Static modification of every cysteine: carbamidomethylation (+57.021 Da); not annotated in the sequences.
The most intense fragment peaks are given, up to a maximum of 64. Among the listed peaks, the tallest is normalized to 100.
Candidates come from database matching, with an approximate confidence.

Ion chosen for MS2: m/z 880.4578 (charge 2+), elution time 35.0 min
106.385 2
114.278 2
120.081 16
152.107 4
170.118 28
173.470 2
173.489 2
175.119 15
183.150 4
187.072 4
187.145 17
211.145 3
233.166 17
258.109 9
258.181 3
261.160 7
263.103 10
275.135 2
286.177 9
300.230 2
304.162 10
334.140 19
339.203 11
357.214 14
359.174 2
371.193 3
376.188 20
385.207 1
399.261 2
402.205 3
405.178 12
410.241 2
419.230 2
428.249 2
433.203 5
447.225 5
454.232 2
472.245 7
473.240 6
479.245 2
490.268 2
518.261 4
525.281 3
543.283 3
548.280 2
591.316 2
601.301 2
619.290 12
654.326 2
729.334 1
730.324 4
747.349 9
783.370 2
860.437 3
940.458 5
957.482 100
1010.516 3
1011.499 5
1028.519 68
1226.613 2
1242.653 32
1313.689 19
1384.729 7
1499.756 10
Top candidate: IFDAAK[hydroxyisobutyryl]APIQWEER
Conf.: 90%
Molecular formula: C81H122N20O24
Calculated monoisotopic mass: 1758.8941 Da
Precursor mass error: +4.0 ppm
Explained intensity: 84%
Cleavages seen: 12 of 13
Protein: Isocitrate dehydrogenase [NAD] subunit alpha, mitochondrial (Idh3a, Q9D6R2)
Position in protein: 53-66
Taxon: Mus musculus
Order not shown by the fragments: I1-F2
Ion assignments:
- 175.119: y(1) +R
- 304.162: y(2) +E
- 433.203: y(3) +E
- 619.290: y(4) +W
- 747.349: y(5) +Q
- 860.437: y(6) +I
- 957.482: y(7) +P
- 479.245: y(7) 2+
- 1028.519: y(8) +A
- 1242.653: y(9) +K[hydroxyisobutyryl]
- 1313.689: y(10) +A
- 1384.729: y(11) +A
- 1499.756: y(12) +D
- 261.160: b(2) +IF
- 376.188: b(3) +D
- 447.225: b(4) +A
- 518.261: b(5) +A
- 729.334: y(5)-H2O
- 730.324: y(5)-NH3
- 940.458: y(7)-NH3
- 1010.516: y(8)-H2O
- 1011.499: y(8)-NH3
- 233.166: a(2)
- 419.230: a(4)
- 490.268: a(5)
- 183.150: int. PI-CO
- 187.072: int. DA
- 211.145: int. PI
- 258.109: int. DAA
- 258.181: int. AK[hydroxyisobutyryl]-CO
- 263.103: int. FD
- 286.177: int. AK[hydroxyisobutyryl]
- 334.140: int. FDA
- 339.203: int. PIQ
- 357.214: int. AAK[hydroxyisobutyryl]
- 405.178: int. FDAA
- 410.241: int. APIQ
- 428.249: int. AAK[hydroxyisobutyryl]A
- 472.245: int. DAAK[hydroxyisobutyryl]
- 525.281: int. PIQW
- 654.326: int. PIQWE
- 783.370: int. PIQWEE
- 120.081: Imm-F

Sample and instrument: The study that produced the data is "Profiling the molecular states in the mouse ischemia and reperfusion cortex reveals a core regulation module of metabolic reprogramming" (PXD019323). The sample was prepared from Mus musculus. Proteolysis was carried out with trypsin. The fragmentation method was HCD, and the measurements were made on Q Exactive Plus.